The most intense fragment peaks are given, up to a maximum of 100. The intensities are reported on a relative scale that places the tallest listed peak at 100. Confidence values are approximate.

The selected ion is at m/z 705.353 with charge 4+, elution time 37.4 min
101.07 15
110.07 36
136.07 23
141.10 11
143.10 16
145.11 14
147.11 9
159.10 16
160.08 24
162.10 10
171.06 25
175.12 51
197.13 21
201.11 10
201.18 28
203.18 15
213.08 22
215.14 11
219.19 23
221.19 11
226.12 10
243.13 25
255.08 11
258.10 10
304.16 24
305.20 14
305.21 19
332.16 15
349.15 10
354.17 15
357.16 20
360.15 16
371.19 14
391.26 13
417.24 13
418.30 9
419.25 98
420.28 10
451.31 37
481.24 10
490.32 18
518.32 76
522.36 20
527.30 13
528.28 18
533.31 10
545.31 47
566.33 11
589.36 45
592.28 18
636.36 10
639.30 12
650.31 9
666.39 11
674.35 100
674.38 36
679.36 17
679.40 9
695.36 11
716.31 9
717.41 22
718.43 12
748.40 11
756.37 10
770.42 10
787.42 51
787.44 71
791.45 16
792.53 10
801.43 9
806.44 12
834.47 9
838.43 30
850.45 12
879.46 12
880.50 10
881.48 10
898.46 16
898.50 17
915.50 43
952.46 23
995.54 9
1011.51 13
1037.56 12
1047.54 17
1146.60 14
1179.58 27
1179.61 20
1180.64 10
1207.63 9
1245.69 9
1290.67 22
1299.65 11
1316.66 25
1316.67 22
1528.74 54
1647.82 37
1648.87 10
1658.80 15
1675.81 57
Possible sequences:
#1 (+304.21)-NVAQYNANHPDFPMQIEQLER (very high, 99%)
Modified residues: an iTRAQ 8-plex tag on the N-terminus
Theoretical neutral mass: 2817.3811 Da
Bonds covered: 16 of 20
Protein match: Cytoplasmic dynein 1 heavy chain 1 (Dync1h1, Q9JHU4)
Organism: Mus musculus
Neutral mass: 2817.383 Da
Order taken from the database: N6-N8, P10-D11, P13-M14
Marked peaks: 101.07: immonium Q; 110.07: immonium H; 136.07: immonium Y; 175.12: y1; 243.13: int. IE; 304.16: y2; 349.15: int. YNA; 357.16: int. PMQ; 371.19: int. QIE; 391.26: a1; 417.24: y3; 419.25: b1; 490.32: a2; 518.32: b2; 527.30: y4-H2O; 528.28: y4-NH3; 545.31: y4; 589.36: b3; 650.31: b9-NH3 2+; 674.35: y5; 717.41: b4; 756.37: b11-NH3 2+; 787.44: y6; 880.50: b5; 898.46: y7-NH3; 915.50: y7; 952.46: b14 2+; 1047.54: b7-H2O; 1179.61: b8; 1290.67: y10; 1299.65: b9-NH3; 1316.67: b9; 1528.74: b11; 1647.82: a12; 1658.80: b12-NH3; 1675.81: b12

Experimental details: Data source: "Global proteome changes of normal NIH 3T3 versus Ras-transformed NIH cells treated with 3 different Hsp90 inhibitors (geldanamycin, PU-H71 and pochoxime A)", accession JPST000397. The specimen is from Mus musculus. The sample: material: cultured fibroblast cells; time: 24 h treatment; medium: DMEM with 10% fetal bovine serum; mixed in run: normal NIH-3T3 and Ras-transformed NIH-3T3 cells treated with vehicle (DMSO), geldanamycin, PU-H71 or pochoxime A. Protein cleavage by trypsin. These spectra were measured on TripleTOF 5600.